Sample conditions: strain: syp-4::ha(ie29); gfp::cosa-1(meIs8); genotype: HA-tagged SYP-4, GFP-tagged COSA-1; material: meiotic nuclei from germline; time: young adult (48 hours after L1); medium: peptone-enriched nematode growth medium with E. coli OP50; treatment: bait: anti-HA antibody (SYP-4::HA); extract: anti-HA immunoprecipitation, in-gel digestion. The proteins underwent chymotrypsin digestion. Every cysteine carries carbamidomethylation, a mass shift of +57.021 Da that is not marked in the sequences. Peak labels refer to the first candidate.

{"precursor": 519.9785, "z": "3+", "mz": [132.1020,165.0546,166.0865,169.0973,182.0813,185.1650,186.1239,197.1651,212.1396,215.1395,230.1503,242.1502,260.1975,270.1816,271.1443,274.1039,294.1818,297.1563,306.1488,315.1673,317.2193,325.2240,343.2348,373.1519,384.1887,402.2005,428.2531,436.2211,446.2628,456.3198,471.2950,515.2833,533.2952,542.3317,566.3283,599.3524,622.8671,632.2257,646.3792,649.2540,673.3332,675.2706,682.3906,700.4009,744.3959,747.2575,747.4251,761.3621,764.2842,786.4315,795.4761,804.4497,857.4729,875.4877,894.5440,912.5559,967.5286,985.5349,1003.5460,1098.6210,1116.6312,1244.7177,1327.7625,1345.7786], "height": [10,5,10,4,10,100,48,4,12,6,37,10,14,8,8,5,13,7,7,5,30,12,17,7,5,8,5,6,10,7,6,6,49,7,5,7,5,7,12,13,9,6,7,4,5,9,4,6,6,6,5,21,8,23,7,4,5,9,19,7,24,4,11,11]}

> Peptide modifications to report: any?
Nope.

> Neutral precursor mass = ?
That works out to 1556.914 Da: (m/z − 1.00728) × 3.

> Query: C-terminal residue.
L/I (leucine or isoleucine).

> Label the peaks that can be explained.
185.1650 = a2; 533.2952 = y5; 186.1239 = internal GK; 230.1503 = internal TK; 317.2193 = y3; 1116.6312 = y11; 875.4877 = y9; 804.4497 = y8; 1003.5460 = y10; 343.2348 = internal ITK; 260.1975 = y2; 212.1396 = internal TK-H2O; 646.3792 = y6; 325.2240 = internal ITK-H2O; 1345.7786 = y13; 1327.7625 = y13-H2O; 132.1020 = y1; 446.2628 = y4; 242.1502 = internal IQ; 985.5349 = y10-H2O; 857.4729 = y9-H2O; 402.2005 = internal SEGK; 894.5440 = b9-H2O; 1098.6210 = y11-H2O; 297.1563 = internal EGK-H2O; 456.3198 = internal ITKI; 471.2950 = internal TKIQ; 515.2833 = y5-H2O; 786.4315 = y8-H2O; 215.1395 = internal IT; 428.2531 = y4-H2O; 622.8671 = y12++; 315.1673 = internal EGK; 274.1039 = internal SEG; 747.4251 = y7; 912.5559 = b9; 1244.7177 = y12

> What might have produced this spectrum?
#1 VITKIQAGTISEGKL: 99%

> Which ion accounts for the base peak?
The ion a2 accounts for m/z 185.1650: the first 2 residues (VI), charge 1+, minus CO.

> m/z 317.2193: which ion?
m/z 317.2193: y3, the last 3 residues (GKL), charge 1+.

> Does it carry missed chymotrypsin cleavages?
No site was missed.

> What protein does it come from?
PDZ domain-containing protein (smz-2, O02063), residues 28 to 42; the same sequence is also encoded elsewhere (other genes: 1).